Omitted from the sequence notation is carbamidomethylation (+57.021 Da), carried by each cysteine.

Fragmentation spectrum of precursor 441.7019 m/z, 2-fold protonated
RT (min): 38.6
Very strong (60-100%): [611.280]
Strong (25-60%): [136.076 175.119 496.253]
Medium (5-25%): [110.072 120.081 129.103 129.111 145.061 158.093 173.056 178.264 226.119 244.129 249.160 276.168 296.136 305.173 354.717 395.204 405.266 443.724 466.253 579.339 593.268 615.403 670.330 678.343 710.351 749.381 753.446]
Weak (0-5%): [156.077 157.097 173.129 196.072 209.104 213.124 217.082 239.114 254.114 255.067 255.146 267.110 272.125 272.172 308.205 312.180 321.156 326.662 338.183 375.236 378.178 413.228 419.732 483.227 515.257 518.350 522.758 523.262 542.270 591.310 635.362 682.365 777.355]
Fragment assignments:
175.119,y1
338.183,y2
395.204,y3
496.253,y4
611.280,y5
710.351,y6
173.056,b2
272.125,b3
158.093,y1-17
321.156,y2-17
378.178,y3-17
593.268,y5-18
254.114,b3-18
145.061,a2
244.129,a3
129.103,internal GV-28
157.097,internal GV
217.082,internal DT
136.076,immonium Y
Rank 1: DGVDTGYR (confidence 0.99)
Modifications: none
Precursor error: +1.5 ppm
Share of listed intensity explained: 52%
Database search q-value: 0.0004
Protein match: Hypothetical conserved protein (RHE_PF00470, Q2JYH6)
Species: Rhizobium etli

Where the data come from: Species sampled: Rhizobium etli CFN 42. Digestion protease: trypsin. For these measurements the instrument was LTQ and fragmentation was done by HCD.